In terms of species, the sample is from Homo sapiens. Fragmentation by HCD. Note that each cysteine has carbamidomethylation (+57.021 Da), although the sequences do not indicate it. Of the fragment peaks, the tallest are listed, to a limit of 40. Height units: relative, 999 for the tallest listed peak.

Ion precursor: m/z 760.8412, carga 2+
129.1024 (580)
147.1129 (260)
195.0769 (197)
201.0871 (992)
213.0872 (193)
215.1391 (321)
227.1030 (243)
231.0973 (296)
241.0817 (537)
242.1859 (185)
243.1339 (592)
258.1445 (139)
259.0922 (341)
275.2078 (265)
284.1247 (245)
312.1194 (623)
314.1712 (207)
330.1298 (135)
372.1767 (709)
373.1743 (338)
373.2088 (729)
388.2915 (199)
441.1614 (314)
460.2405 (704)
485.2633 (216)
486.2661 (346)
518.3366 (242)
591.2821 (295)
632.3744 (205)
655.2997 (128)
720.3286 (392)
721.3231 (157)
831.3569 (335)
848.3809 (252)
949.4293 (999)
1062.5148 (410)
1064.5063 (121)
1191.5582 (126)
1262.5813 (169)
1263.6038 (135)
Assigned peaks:
949.4293 y(8)
201.0871 EA internal
373.2088 y(3)
460.2405 y(4)
312.1194 b(3)-H2O
243.1339 EL internal
129.1024 y(1)-H2O
241.0817 b(2)-H2O
1062.5148 y(9)
720.3286 y(6)
259.0922 b(2)
831.3569 y(7)-NH3
215.1391 LT internal
441.1614 b(4)-H2O
231.0973 a(2)
591.2821 y(5)
147.1129 y(1)
848.3809 y(7)
227.1030 PE internal
314.1712 AEL internal
258.1445 y(2)-H2O
330.1298 b(3)
655.2997 b(6)-H2O
1191.5582 y(10)
Best candidate: EEAELTQEMSPEK
Estimated probability: 99%
Intensity explained: 72%
Cleavages seen: 10 of 12
Protein: Nucleotide exchange factor SIL1 (SIL1, Q9H173)
Order not shown by the fragments: P11-E12